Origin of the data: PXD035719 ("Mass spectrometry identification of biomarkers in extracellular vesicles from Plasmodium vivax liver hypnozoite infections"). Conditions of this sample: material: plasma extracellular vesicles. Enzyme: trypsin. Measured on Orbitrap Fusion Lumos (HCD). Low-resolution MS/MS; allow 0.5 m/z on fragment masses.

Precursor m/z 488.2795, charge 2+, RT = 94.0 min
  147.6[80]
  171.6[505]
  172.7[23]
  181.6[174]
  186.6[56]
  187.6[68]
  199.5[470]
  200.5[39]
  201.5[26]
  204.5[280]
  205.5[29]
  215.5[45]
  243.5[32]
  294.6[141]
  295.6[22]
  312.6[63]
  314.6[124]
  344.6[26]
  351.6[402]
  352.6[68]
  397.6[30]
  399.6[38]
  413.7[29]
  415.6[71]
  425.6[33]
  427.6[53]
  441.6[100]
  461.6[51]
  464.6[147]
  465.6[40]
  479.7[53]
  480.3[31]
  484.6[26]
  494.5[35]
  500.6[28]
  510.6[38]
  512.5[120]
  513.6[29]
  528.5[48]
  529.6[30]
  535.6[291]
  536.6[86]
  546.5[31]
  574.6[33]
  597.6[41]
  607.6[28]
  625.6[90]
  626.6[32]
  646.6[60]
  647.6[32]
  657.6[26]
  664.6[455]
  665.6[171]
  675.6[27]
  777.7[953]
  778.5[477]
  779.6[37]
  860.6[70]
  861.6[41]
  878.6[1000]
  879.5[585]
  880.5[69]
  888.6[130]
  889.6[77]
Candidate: PTLEALFGK - 99%
Modified residues: none | Precursor error: +0.8 ppm | Cleavages seen: 7 of 8 | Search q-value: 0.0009 | Measured neutral mass: 974.544 Da | Peptide ends: one end was not made by the enzyme | Stretches of unproven order: G8-K9
Peaks accounted for:
* 171.6 = a2+
* 181.6 = b2-H2O+
* 199.5 = b2+
* 204.5 = y2+
* 294.6 = b3-H2O+
* 312.6 = b3+
* 351.6 = y3+
* 352.6 = y3+ M+1
* 441.6 = b4+
* 464.6 = y4+
* 465.6 = y4+ M+1
* 494.5 = b5-H2O+
* 512.5 = b5+
* 513.6 = b5+ M+1
* 535.6 = y5+
* 536.6 = y5+ M+1
* 607.6 = b6-H2O+
* 625.6 = b6+
* 626.6 = b6+ M+1
* 646.6 = y6-H2O+
* 664.6 = y6+
* 665.6 = y6+ M+1
* 777.7 = y7+
* 778.5 = y7+ M+1
* 878.6 = y8+
* 879.5 = y8+ M+1